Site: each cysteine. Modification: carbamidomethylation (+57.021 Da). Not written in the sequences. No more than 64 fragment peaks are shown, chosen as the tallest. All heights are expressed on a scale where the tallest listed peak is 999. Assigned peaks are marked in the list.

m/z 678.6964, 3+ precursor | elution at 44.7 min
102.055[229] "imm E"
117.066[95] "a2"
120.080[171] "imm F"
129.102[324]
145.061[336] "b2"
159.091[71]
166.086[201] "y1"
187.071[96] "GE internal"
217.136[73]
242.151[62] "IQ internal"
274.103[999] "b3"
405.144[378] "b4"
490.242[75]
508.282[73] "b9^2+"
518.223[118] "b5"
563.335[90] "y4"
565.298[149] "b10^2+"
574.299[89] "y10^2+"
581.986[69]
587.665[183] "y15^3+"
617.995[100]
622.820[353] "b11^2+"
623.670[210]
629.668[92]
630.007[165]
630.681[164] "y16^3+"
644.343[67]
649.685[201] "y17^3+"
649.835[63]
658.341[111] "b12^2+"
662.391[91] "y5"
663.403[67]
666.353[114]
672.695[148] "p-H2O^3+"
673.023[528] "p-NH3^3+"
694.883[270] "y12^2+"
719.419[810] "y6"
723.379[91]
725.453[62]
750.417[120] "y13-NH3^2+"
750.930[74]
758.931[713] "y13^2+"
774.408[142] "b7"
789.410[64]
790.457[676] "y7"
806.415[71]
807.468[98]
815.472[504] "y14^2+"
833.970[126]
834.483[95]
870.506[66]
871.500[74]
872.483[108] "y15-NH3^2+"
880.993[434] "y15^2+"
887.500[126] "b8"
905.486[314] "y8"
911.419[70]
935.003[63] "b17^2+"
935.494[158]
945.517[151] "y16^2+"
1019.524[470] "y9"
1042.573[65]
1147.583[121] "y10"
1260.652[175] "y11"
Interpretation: SGEMIKKIQNDAGVRIQF
Conf.: near certain, 99%
Backbone bonds with an ion: 15 of 17
Order taken from the database: R15-Q17

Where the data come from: The sample is from Homo sapiens. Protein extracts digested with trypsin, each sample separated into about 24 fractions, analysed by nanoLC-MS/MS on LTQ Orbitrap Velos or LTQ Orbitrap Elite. Precursors were fragmented using HCD.